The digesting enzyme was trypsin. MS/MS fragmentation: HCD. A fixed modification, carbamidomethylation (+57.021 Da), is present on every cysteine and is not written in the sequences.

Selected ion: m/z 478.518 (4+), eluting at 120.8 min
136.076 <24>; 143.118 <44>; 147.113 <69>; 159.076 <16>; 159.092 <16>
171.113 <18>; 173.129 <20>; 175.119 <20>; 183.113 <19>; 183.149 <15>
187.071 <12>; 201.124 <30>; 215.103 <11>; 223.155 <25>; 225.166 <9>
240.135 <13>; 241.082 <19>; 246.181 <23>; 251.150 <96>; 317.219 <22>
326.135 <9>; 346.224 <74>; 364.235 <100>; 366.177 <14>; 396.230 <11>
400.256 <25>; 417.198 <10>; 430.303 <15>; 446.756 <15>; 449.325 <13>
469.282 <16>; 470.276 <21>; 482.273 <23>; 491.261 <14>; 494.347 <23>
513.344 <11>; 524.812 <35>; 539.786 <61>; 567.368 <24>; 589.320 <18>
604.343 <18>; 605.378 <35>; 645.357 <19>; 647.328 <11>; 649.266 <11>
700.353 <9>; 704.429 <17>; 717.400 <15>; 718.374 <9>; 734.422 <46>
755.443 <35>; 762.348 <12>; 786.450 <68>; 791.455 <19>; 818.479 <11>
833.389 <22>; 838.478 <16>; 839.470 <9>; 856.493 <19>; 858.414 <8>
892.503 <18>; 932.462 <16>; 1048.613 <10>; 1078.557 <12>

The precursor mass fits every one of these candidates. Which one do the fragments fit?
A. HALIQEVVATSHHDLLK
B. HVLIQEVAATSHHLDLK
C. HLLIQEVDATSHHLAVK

Option C. Count of matched b and y ions: 3 for A, 1 for B and 17 for C.

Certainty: 99%
Fragment assignments: 143.118 is internal AV-28 | 147.113 is y1 | 159.076 is internal DA-28 | 171.113 is internal AV | 187.071 is internal DA | 215.103 is internal VD | 223.155 is a2 | 246.181 is y2 | 251.150 is b2 | 317.219 is y3 | 346.224 is b3-18 | 364.235 is b3 | 396.230 is y7^2+ | 430.303 is y4 | 446.756 is y8^2+ | 482.273 is y9^2+ | 539.786 is y10^2+ | 567.368 is y5 | 589.320 is y11^2+ | 605.378 is b5 | 717.400 is b6-17 | 734.422 is b6 | 791.455 is y7 | 892.503 is y8 | 1078.557 is y10